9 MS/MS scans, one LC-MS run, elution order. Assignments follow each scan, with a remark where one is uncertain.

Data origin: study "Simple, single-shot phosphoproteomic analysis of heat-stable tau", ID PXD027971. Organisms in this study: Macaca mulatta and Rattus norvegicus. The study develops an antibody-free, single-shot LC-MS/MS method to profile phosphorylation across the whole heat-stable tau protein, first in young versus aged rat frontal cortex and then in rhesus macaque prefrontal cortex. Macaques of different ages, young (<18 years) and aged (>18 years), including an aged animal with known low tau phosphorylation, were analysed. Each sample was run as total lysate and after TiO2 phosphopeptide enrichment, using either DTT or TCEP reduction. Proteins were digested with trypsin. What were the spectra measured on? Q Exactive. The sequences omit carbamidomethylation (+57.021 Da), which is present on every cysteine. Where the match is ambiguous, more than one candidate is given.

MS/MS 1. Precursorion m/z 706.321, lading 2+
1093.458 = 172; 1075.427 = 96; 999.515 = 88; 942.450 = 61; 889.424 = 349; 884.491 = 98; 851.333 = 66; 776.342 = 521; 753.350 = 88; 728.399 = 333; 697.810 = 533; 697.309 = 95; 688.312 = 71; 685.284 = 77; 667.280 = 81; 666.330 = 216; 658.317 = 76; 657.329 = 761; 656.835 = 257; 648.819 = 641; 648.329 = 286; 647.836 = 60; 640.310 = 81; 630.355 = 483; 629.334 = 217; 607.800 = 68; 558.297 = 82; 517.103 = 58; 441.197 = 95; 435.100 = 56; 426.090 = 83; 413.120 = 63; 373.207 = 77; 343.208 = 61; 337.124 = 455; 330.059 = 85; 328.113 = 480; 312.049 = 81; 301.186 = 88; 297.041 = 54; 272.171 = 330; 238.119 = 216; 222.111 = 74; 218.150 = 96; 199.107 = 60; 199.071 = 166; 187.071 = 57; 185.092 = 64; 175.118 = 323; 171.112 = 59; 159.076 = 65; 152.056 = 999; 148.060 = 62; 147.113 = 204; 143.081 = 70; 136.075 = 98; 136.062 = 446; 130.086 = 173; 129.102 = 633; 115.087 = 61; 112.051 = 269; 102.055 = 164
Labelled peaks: -
Match: no peptide assigned

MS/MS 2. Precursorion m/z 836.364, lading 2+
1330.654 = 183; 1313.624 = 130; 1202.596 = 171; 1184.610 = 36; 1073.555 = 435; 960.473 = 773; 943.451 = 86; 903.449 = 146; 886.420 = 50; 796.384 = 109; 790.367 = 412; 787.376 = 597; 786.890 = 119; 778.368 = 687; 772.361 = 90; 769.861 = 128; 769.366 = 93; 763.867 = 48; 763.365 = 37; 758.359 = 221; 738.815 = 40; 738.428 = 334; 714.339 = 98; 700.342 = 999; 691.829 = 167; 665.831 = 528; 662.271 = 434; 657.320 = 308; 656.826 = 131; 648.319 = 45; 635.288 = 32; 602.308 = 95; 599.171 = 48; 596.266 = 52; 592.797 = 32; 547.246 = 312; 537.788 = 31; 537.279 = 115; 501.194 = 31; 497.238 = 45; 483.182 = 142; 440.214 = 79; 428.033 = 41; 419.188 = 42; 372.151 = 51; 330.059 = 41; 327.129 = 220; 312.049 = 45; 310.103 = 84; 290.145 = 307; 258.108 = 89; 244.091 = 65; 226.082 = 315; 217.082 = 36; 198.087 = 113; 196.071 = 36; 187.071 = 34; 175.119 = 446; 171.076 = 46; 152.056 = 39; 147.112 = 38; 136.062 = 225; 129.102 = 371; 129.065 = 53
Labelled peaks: 175.119 y1 +R, 290.145 y2 +D, 419.188 y3 +E, 547.246 y4 +Q, 662.271 y5 +D, 790.367 y6 +K, 903.449 y7 +L, 960.473 y8 +G, 1073.555 y9 +L, 537.279 y9++, 1202.596 y10 +E, 1330.654 y11 +Q, 665.831 y11++, 599.171 b5, 772.361 y6-H2O, 886.420 y7-NH3, 943.451 y8-NH3, 592.797 y10-H2O++, 1313.624 y11-NH3, 656.826 y11-H2O++, 657.320 y11-NH3++, 700.342 y12-H3PO4++, 244.091 b3-H3PO4, 372.151 b4-H3PO4, 501.194 b5-H3PO4, 787.376 precursor-H3PO4++, 258.108 int. QE
Match: SSS[Phospho]QELGLKDQEDR (high, 95%)
Modified residues: phosphorylation on S3
Calculated monoisotopic mass: 1670.7149 Da
Bond coverage: 11 of 13

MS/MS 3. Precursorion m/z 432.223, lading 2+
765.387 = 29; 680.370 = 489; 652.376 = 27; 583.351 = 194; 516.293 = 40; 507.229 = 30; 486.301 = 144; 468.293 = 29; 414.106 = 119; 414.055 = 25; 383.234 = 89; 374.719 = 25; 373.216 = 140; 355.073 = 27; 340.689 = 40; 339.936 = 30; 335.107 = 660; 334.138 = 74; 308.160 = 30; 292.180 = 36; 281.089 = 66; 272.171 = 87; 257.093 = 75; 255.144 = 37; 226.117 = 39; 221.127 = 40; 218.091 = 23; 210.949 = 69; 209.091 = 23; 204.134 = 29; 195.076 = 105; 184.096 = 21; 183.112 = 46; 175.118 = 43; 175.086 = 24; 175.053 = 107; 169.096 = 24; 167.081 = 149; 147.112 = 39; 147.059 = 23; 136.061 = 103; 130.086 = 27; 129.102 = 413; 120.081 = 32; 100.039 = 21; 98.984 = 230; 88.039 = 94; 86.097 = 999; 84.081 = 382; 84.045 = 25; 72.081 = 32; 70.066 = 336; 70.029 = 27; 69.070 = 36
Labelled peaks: 175.118 y1 +R, 373.216 y3 +PT, 486.301 y4 +L, 583.351 y5 +P, 292.180 y5++, 281.089 b2 +S[Phospho]L, 468.293 y4-H2O, 183.112 b2-H3PO4, 383.234 precursor-H3PO4++, 70.066 imm(P), 86.097 imm(L/I)
Match: S[Phospho]LPLPTR (low, 45%); or S[Phospho]LPLTPR (very low, 5%)
Two adjacent residues could be the other way round.

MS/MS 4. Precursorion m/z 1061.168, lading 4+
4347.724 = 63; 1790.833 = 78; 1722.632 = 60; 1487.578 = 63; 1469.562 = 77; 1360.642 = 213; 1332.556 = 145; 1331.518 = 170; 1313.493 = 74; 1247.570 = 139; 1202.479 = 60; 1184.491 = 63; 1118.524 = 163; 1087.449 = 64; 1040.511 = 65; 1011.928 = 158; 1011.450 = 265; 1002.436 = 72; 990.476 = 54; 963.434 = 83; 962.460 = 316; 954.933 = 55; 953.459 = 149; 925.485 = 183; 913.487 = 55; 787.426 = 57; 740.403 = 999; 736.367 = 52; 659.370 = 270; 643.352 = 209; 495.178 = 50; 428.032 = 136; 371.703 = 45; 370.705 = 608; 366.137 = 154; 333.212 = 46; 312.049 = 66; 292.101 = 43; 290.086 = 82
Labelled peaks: -
Match: unassigned

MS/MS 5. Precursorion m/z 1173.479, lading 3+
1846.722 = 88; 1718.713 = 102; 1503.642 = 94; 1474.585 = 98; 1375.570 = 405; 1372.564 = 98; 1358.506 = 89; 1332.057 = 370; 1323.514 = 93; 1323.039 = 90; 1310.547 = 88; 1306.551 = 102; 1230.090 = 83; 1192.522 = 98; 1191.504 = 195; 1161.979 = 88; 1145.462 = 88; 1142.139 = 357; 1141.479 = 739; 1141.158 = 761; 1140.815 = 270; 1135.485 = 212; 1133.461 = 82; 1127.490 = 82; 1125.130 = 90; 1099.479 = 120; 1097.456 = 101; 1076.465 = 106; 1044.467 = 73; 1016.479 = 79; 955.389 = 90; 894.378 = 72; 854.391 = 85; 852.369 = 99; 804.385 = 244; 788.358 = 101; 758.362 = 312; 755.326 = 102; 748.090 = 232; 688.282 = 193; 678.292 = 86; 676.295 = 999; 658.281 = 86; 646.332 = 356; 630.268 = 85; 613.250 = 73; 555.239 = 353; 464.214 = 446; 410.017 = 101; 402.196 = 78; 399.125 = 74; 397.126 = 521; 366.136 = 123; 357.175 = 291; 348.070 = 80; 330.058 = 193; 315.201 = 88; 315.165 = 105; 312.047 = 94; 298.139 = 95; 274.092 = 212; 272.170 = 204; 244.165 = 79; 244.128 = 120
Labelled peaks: 464.214 y4, 676.295 y6 +PD, 804.385 y7 +K, 1191.504 y10 +EEE, 1306.551 y11 +D, 357.175 b3 +NLE, 630.268 b6 +SEG, 758.362 b7 +K, 1099.479 b10 +PED, 1372.564 b13 +EGS, 1846.722 b17, 315.165 y3-H2O, 658.281 y6-H2O, 1044.467 y9-H2O, 1375.570 y12-H3PO4, 688.282 y12-H3PO4++, 1503.642 y13-H3PO4, 852.369 y15-H3PO4++, 1323.514 y23-H2O++, 1332.057 y24-H3PO4++, 555.239 b5-H2O, 613.250 b6-NH3, 1140.815 precursor-H3PO4+++, 402.196 int. SEGK, 1141.158 precursor-H3PO4+++ M+1
Match: NLESEGKPEDEGSTEDEAKS[Phospho]DEEEKPDMEGK (high, 90%)
Modified residues: phosphorylation on S20
Calculated monoisotopic mass: 3517.4087 Da
Bond coverage: 11 of 30

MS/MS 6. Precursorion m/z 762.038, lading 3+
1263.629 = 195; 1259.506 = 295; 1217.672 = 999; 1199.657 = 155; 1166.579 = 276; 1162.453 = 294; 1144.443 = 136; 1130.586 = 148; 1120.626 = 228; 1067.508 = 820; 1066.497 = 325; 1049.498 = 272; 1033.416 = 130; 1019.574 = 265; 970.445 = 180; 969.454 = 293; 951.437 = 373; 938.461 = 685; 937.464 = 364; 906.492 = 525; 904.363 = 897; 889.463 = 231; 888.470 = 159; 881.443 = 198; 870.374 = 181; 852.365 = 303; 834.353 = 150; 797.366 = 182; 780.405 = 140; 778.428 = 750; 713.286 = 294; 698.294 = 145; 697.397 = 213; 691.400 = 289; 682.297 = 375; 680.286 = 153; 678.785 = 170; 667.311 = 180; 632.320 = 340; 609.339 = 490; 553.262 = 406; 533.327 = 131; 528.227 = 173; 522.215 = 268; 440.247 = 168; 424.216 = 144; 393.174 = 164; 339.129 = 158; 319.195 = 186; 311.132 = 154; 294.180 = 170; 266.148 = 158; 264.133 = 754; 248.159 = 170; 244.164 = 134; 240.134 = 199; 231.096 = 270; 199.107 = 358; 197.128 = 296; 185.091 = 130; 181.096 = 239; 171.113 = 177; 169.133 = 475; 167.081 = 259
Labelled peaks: 248.159 y2 +TK, 319.195 y3 +A, 533.327 y5 +TL, 691.400 y7 +SA, 778.428 y8 +S, 906.492 y9 +Q, 1019.574 y10 +I, 1120.626 y11 +T, 1217.672 y12 +P, 609.339 y12++, 888.470 y9-H2O, 889.463 y9-NH3, 1199.657 y12-H2O, 424.216 b5-H3PO4, 553.262 b6-H3PO4, 682.297 b7-H3PO4, 870.374 b9-H3PO4, 969.454 b10-H3PO4, 1066.497 b11-H3PO4, 440.247 int. PTIQ, 528.227 int. PATEE
Match: AT[Phospho]PATEESTVPTIQSSATLATK (moderate, 65%); or ATPAT[Phospho]EESTVPTIQSSATLATK (very low, 25%); or ATPATEES[Phospho]TVPTIQSSATLATK (very low, 5%)
Localization is not certain.

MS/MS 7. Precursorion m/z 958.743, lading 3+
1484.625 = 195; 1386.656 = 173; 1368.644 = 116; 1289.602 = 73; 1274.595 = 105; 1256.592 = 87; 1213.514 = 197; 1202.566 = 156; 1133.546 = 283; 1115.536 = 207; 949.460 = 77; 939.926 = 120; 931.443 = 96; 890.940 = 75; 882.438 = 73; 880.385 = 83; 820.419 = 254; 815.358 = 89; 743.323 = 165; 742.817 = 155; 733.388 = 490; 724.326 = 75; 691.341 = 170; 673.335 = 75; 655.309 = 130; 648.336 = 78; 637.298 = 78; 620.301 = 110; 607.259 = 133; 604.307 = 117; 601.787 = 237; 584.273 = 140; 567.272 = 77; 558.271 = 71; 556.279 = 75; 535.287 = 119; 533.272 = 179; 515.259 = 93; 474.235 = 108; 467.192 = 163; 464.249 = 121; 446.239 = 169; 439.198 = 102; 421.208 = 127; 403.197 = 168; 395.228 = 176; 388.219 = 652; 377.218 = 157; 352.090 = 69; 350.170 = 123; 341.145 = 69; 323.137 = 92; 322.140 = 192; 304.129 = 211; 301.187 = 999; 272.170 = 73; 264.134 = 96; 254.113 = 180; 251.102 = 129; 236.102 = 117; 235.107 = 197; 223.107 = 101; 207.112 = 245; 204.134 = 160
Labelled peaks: 204.134 y2 +GK, 301.187 y3 +P, 388.219 y4 +S, 535.287 y5 +F, 733.388 y7 +PT, 820.419 y8 +S, 949.460 y9 +E, 1213.514 y11 +PS[Phospho], 607.259 y11++, 1484.625 y14 +PSS, 742.817 y14++, 939.926 y18++, 235.107 b2 +AY, 322.140 b3 +S, 584.273 b5 +YV, 655.309 b6 +A, 931.443 y9-H2O, 1115.536 y11-H3PO4, 558.271 y11-H3PO4++, 1202.566 y12-H3PO4, 601.787 y12-H3PO4++, 1289.602 y13-H3PO4, 1386.656 y14-H3PO4, 890.940 y18-H3PO4++, 304.129 b3-H2O, 467.192 b4-H2O, 637.298 b6-H2O, 724.326 b7-H2O, 207.112 a2, 556.279 a5, 223.107 int. YS-CO, 251.102 int. YS, 350.170 int. SYV, 352.090 int. SS[Phospho]P, 395.228 int. PPLS, 421.208 int. SYVA, 743.323 y14++ M+1
Match: AYSYVASSS[Phospho]PPLSPSSPS[Phospho]ESPTFSPGK (low, 60%); or AYSYVASSS[Phospho]PPLSPSS[Phospho]PSESPTFSPGK (very low, 15%); or AYSYVAS[Phospho]SSPPLSPSSPS[Phospho]ESPTFSPGK (very low, 10%); or AYSYVASS[Phospho]SPPLSPSSPS[Phospho]ESPTFSPGK (very low, 10%)
Localization is not certain.

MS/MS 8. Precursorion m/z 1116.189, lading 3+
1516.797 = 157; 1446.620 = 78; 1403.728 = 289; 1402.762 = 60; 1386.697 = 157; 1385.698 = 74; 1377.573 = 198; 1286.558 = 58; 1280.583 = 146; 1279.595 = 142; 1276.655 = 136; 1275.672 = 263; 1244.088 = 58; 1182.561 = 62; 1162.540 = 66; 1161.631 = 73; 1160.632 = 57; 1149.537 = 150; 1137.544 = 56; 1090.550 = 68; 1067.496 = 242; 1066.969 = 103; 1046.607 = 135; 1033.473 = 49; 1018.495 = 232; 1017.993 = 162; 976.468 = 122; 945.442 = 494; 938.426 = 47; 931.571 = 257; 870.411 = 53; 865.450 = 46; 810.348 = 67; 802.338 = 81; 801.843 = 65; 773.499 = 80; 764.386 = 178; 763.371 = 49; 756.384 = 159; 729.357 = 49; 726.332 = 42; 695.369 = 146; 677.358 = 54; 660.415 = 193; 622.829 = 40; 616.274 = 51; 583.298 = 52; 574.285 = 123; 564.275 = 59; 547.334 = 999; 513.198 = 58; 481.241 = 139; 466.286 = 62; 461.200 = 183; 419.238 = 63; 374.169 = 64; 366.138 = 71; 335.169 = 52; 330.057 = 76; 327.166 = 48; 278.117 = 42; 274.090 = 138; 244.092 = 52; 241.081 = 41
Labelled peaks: -
Match: none found

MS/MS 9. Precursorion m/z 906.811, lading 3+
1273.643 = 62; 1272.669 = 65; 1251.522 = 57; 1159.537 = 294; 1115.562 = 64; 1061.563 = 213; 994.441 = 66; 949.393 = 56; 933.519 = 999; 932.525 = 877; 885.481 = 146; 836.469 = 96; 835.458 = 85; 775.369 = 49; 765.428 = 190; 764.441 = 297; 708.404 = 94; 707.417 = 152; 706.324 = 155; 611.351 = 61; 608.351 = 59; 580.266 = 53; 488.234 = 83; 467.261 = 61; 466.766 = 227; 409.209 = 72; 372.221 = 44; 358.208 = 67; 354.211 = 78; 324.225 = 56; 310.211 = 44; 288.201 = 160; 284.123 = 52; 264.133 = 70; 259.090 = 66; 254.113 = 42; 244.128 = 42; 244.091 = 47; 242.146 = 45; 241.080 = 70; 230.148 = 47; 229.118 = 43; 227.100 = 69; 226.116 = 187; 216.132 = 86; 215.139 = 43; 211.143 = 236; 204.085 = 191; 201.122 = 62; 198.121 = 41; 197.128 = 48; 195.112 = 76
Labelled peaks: -
Match: unidentified